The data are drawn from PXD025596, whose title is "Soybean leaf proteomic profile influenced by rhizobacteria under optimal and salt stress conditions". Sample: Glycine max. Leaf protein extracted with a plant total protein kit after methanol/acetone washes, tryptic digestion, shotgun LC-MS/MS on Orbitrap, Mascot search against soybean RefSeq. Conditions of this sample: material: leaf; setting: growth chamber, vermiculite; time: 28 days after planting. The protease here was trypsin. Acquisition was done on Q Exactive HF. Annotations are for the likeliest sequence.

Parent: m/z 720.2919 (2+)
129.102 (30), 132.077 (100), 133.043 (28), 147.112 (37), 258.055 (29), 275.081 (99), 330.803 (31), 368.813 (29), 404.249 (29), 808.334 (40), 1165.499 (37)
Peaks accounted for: 129.102 y1-H2O | 133.043 C(cam) immonium | 147.112 y1 | 258.055 b2-NH3 | 275.081 b2 | 404.249 y3 | 1165.499 y9
What it could be:
1) NC[Carbamidomethyl]EDIDEC[Carbamidomethyl]KEK, probability 0.90
Molecular formula: C55H90N16O25S2
Calculated monoisotopic mass: 1438.5704 Da
Error: -0.8 ppm
Intensity explained: 59%
Neutral mass: 1438.569 Da